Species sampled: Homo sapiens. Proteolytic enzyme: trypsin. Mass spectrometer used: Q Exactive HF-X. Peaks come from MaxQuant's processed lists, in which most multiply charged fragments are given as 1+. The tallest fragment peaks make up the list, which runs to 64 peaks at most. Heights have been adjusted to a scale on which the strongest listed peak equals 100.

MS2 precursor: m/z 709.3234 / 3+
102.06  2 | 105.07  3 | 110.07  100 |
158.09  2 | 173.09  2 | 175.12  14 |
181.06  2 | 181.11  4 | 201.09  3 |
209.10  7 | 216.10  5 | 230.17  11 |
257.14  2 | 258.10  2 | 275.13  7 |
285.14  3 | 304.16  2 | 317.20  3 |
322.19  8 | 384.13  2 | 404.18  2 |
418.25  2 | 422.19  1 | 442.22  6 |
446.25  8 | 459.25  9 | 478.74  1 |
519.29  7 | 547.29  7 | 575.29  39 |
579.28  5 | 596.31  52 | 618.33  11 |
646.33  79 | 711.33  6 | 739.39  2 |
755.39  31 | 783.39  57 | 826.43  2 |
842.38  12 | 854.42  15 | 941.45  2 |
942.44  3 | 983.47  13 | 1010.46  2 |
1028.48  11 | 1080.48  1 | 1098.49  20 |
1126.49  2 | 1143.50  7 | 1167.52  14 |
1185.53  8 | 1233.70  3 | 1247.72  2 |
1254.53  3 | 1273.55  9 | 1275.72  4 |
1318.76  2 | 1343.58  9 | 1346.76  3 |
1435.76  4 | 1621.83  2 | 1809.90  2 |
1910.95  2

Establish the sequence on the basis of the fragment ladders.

Charge 3+ and m/z 709.3234 put the neutral mass of the precursor at 2124.948 Da.

In the y series, reading runs from the C-terminus and begins at water plus a proton (19.018):
y1 175.12: +156.10 = R
y2 322.19: +147.07 = F
y3 459.25: +137.06 = H
y4 596.31: +137.06 = H
y5 711.33: +115.02 = D
y6 842.38: +131.05 = M
y7 941.45: +99.07 = V
y8 1028.48: +87.03 = S
y9 1143.50: +115.02 = D
y11 1343.58: +200.08 = maybe A + E; order not shown
MH+ minus the last y ion: 782.38 = a gap of unknown composition

b ions, from the N-terminus, starting at a proton (1.007):
b1 317.20: +316.19 = S with the terminal +229.16
b2 446.25: +129.05 = E
b3 575.29: +129.04 = E
b4 646.33: +71.04 = A
b5 783.39: +137.06 = H
b6 854.42: +71.03 = A
b7 983.47: +129.05 = E
b8 1098.49: +115.02 = D
b9 1185.53: +87.04 = S

The matched sequence, [+229.1629]-SEEAHAEDSVMDHHFR, has a theoretical mass of 2124.949 Da.

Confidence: near certain
Peak labels: {"102.06": "immonium E", "110.07": "immonium H", "158.09": "y1-NH3", "173.09": "int EA-CO", "175.12": "y1", "181.11": "int AH-CO", "201.09": "int EA", "209.10": "int AH", "230.17": "whole tag", "257.14": "int HF-CO", "275.13": "int HH", "285.14": "int HF", "317.20": "b1", "322.19": "y2", "384.13": "int MDH", "418.25": "a2", "422.19": "int HHF", "442.22": "y3-NH3", "446.25": "b2", "459.25": "y3", "547.29": "a3", "575.29": "b3", "579.28": "y4-NH3", "596.31": "y4", "618.33": "a4", "646.33": "b4", "711.33": "y5", "755.39": "a5", "783.39": "b5", "826.43": "a6", "842.38": "y6", "854.42": "b6", "941.45": "y7", "983.47": "b7", "1010.46": "y8-H2O", "1028.48": "y8", "1080.48": "b8-H2O", "1098.49": "b8", "1126.49": "y9-NH3", "1143.50": "y9", "1167.52": "b9-H2O", "1185.53": "b9", "1254.53": "y10-H2O", "1343.58": "y11"}